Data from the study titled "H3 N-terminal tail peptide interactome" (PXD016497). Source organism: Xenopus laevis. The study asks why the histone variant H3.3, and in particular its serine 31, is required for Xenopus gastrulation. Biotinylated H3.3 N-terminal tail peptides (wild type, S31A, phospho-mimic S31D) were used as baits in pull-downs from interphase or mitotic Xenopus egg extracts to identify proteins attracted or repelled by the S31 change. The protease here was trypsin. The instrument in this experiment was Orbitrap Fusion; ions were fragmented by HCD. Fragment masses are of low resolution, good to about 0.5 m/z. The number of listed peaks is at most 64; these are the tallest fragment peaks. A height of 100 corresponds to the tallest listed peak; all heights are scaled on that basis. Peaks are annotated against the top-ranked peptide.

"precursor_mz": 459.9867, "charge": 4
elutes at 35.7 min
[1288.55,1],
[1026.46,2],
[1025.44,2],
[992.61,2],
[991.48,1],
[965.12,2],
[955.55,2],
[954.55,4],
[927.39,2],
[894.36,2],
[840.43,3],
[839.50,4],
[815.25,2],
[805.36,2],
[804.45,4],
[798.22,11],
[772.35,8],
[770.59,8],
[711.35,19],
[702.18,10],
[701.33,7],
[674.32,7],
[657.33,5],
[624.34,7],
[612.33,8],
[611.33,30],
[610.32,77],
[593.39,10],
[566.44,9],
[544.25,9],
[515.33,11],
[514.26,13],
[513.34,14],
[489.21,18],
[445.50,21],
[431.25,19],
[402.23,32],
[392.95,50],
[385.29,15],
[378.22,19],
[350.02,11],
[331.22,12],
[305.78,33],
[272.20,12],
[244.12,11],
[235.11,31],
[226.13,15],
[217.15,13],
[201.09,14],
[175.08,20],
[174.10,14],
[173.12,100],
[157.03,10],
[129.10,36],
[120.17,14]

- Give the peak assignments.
  120.17 = immonium F, 157.03 = y1-H2O, 173.12 = a2, 175.08 = y1, 201.09 = b2, 272.20 = y2, 305.78 = y5++, 385.29 = y3, 513.34 = y4 or y9++, 593.39 = y5-NH3, 610.32 = y5, 611.33 = y5 13C, 702.18 = y12++, 711.35 = y6, 770.59 = y13++, 839.50 = y7, 840.43 = y7 13C, 954.55 = y8, 955.55 = y8 13C

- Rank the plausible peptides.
  SLPHDDFADKTPQLPR
Confidence: 99%